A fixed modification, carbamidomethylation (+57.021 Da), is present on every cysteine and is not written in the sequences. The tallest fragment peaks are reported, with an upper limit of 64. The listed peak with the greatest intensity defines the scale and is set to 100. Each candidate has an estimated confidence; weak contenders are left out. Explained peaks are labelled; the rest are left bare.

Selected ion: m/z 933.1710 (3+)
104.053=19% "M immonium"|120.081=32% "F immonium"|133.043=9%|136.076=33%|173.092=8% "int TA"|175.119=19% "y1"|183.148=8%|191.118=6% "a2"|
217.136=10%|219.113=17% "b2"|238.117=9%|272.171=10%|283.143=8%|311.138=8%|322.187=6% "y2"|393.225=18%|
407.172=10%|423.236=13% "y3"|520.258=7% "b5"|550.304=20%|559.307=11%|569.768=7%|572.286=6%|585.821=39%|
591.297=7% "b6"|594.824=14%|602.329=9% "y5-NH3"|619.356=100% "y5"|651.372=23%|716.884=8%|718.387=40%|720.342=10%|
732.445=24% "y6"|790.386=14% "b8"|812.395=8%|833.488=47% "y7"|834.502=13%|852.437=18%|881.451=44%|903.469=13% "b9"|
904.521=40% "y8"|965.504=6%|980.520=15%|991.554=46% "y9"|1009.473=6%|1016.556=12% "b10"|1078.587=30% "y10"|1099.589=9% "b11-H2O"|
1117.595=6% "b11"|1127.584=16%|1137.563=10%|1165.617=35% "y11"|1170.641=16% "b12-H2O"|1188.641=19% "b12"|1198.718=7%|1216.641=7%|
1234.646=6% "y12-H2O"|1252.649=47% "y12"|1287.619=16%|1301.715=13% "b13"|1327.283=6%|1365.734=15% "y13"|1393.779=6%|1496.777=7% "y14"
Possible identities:
- FALGMAQALLTALMISSSSATLPVTFR: 0.99
Modified residues: none; Elemental formula: C126H209N31O36S2; Calculated monoisotopic mass: 2796.4918 Da; Precursor error: -0.2 ppm; Protein: Excitatory amino acid transporter 3 (Slc1a1, P51906); Protein positions: 315-341; Taxon: Mus musculus; Order not shown by the fragments: F1-A2, L3-M5, Q7-A8, P23-V24
Likely interfering peptide: YFAGNLASGGAAGATSLCFVYPLDFAR, 3+, precursor 932.79. Ions: b2 311.14, y3 393.23, y6 718.39, y7 881.45, y8 980.52, b11 1009.47, y9 1127.58, y10 1287.62

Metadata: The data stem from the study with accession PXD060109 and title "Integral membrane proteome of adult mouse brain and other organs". Sample origin: Mus musculus. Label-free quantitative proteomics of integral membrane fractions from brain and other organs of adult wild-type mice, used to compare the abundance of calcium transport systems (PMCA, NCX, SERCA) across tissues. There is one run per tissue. Conditions of this sample: genotype: wild type; material: kidney; extract: integral membrane fraction (carbonate-extracted); time: adult. The proteins underwent trypsin digestion.